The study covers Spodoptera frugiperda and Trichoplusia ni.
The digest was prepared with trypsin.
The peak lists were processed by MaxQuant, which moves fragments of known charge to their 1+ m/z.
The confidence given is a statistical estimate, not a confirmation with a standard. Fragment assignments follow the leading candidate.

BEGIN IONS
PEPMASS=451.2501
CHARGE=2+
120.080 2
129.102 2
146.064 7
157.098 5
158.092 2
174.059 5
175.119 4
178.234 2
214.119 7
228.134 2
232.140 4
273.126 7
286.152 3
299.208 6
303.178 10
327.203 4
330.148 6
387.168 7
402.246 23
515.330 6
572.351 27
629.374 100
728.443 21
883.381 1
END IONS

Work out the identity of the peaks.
{"y1 +R": 175.119, "y2 +G": 232.140, "y3 +A": 303.178, "y4 +V": 402.246, "y5 +L": 515.330, "y6 +G": 572.351, "y7 +G": 629.374, "y8 +V": 728.443, "b1 +[Acetyl]-M": 174.059, "b2 +V": 273.126, "b3 +G": 330.148, "b4 +G": 387.168, "y1-NH3": 158.092, "y3-NH3": 286.152, "a1": 146.064, "int(VG-CO)": 129.102, "int(VG)": 157.098, "int(VGG)": 214.119, "int(GGL)": 228.134, "int(VGGL)": 327.203}

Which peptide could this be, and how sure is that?
[Acetyl]-MVGGLVAGR
Estimated confidence: 0.99

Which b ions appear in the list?
b1, b2, b3 and b4.

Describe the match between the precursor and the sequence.
A theoretical m/z of 451.2498 puts the error at +0.6 ppm.

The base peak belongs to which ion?
m/z 629.374 represents y7, namely the last 7 residues (GGLVAGR), charge 1+.